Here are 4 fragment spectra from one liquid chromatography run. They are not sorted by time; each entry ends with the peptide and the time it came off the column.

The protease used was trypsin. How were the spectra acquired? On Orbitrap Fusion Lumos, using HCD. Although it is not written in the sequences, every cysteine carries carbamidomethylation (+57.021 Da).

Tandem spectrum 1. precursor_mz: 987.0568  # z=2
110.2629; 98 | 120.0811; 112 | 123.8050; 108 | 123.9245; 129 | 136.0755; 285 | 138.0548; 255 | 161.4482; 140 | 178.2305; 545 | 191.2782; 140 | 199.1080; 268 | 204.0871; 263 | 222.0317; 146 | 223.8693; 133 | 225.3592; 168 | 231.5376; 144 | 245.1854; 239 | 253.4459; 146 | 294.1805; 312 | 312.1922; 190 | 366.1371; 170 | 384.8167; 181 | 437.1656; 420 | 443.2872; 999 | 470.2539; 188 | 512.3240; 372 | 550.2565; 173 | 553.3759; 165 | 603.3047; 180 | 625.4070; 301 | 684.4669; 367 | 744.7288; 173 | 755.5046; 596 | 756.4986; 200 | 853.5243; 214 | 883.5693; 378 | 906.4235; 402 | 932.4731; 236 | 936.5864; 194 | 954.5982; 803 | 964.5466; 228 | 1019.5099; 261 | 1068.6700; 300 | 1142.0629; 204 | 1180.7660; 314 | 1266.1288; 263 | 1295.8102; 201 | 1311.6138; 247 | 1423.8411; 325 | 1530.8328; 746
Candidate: ASYDLQDLLAQAKLPTLL
How sure: 99%
Assignments:
mz,ion
245.1854,y2
443.2872,y4
684.4669,y6
755.5046,y7
883.5693,y8
954.5982,y9
1180.7660,y11
1295.8102,y12
1423.8411,y13
437.1656,b4
550.2565,b5
906.4235,b8
1019.5099,b9
1530.8328,b14
936.5864,y9-H2O
199.1080,int. PT
294.1805,int. LPT-H2O
312.1922,int. LPT
136.0755,Imm-Y
RT: 101.8 min

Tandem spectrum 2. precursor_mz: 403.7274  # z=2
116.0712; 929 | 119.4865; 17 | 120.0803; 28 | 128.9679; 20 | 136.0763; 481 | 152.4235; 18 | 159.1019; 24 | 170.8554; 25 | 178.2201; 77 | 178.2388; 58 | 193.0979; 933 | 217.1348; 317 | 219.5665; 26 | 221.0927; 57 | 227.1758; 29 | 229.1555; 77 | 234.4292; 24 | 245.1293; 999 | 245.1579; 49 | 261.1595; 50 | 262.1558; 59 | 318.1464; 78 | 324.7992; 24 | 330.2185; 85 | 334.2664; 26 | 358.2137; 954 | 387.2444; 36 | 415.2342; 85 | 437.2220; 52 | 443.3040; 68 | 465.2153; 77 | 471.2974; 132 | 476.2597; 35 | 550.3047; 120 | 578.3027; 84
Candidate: GYPFILP
How sure: 95%
Assignments:
mz,ion
116.0712,y1
229.1555,y2
221.0927,b2
318.1464,b3
465.2153,b4
578.3027,b5
471.2974,y4-H2O
193.0979,a2
437.2220,a4
550.3047,a5
217.1348,int. PF-CO
227.1758,int. IL
245.1293,int. PF
261.1595,int. FI
358.2137,int. PFI
120.0803,Imm-F
136.0763,Imm-Y
RT: 89.9 min

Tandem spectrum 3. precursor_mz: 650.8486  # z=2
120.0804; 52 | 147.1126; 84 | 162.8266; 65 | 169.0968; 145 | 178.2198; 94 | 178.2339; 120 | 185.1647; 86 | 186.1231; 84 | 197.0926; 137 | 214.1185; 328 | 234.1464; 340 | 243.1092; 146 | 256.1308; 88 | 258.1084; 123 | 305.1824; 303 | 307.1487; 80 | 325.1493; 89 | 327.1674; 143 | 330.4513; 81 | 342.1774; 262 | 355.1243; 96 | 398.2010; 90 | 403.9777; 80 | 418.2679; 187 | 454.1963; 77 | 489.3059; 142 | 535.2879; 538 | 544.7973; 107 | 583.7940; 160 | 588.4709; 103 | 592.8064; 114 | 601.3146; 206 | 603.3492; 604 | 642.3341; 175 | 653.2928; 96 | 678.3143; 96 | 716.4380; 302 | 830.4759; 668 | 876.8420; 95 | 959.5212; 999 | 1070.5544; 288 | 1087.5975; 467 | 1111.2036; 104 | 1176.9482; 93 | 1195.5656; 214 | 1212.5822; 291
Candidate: VNQENINALASK
How sure: 99%
Assignments:
mz,ion
147.1126,y1
234.1464,y2
305.1824,y3
418.2679,y4
489.3059,y5
603.3492,y6
716.4380,y7
830.4759,y8
959.5212,y9
601.3146,y11(2+)
214.1185,b2
342.1774,b3
1070.5544,y10-NH3
535.2879,y10-H2O(2+)
592.8064,y11-NH3(2+)
197.0926,b2-NH3
325.1493,b3-NH3
454.1963,b4-NH3
186.1231,a2
642.3341,prec-NH3(2+)
243.1092,int. NQ
258.1084,int. QE
RT: 40.8 min

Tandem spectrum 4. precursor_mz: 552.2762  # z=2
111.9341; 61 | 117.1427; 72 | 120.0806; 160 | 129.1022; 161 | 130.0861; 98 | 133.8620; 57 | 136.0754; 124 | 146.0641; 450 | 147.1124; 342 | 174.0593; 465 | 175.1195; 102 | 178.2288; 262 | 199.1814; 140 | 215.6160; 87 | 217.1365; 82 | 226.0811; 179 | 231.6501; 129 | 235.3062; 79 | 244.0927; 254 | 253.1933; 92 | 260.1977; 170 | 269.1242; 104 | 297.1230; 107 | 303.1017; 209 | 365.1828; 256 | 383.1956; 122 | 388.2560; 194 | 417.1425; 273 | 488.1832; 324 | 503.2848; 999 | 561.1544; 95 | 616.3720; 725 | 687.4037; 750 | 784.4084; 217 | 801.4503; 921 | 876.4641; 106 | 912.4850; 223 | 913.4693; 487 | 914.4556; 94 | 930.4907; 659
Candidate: (+26)-M(ox)ENALDQLK
How sure: 90%
Assignments:
mz,ion
147.1124,y1
260.1977,y2
388.2560,y3
503.2848,y4
616.3720,y5
687.4037,y6
801.4503,y7
930.4907,y8
174.0593,b1
303.1017,b2
417.1425,b3
488.1832,b4
129.1022,y1-H2O
130.0861,y1-NH3
912.4850,y8-H2O
913.4693,y8-NH3
146.0641,a1
226.0811,int. EN-H2O
244.0927,int. EN
RT: 74.4 min